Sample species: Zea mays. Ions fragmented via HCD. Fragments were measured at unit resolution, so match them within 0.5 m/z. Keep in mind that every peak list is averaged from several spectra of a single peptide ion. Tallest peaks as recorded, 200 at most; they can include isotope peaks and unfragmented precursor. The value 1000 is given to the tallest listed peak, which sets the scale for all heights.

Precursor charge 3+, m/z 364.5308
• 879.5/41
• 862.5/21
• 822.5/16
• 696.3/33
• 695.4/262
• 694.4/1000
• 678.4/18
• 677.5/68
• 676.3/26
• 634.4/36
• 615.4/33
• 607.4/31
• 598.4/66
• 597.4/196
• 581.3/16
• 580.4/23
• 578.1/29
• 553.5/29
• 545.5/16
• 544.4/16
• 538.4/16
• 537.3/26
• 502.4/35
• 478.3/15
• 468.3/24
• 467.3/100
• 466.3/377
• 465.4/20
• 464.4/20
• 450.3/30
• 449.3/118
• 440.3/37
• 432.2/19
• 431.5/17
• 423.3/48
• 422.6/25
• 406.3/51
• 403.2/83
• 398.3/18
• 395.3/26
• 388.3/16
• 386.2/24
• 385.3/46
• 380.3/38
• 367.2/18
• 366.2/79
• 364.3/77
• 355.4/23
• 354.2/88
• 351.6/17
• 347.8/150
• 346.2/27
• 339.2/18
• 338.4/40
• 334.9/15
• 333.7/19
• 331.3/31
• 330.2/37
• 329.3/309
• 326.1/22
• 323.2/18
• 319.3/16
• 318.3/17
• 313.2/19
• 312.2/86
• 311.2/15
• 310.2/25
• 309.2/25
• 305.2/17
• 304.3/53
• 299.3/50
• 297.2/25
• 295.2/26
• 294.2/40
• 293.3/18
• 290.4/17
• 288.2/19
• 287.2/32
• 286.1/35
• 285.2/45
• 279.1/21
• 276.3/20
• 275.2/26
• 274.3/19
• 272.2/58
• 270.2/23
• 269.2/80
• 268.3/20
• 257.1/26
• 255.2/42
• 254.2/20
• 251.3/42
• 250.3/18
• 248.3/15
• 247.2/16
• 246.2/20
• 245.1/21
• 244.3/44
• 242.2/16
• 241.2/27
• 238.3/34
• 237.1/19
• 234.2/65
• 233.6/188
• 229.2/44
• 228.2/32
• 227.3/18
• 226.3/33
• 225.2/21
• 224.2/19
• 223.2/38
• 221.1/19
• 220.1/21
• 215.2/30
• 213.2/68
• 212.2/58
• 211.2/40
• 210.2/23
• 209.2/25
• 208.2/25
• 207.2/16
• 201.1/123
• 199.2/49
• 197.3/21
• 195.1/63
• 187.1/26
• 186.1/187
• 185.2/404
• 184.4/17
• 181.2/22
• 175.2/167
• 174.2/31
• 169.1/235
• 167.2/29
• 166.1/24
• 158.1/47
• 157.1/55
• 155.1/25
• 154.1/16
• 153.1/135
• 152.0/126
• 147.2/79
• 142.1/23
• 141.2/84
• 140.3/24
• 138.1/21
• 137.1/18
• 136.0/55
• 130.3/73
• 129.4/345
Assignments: 175.2 [y(1)] | 272.2 [y(2)] | 329.3 [y(3)] | 466.3 [y(4)] | 233.6 [y(4)^2] | 597.4 [y(5)] | 694.4 [y(6)] | 347.8 [y(6)^2] | 879.5 [y(8)] | 213.2 [b(2)] | 312.2 [y(3)-NH3] | 449.3 [y(4)-NH3] | 185.2 [a(2)] | 467.3 [y(4) M+1] | 598.4 [y(5) M+1] | 695.4 [y(6) M+1]
Sequences that fit:
#1 LVGQPMHGPR (99%)
PTMs: none | Molecular formula: C47H78N16O12S | Cleavages seen: 7 of 9 | Stretches of unproven order: L1-V2, G3-Q4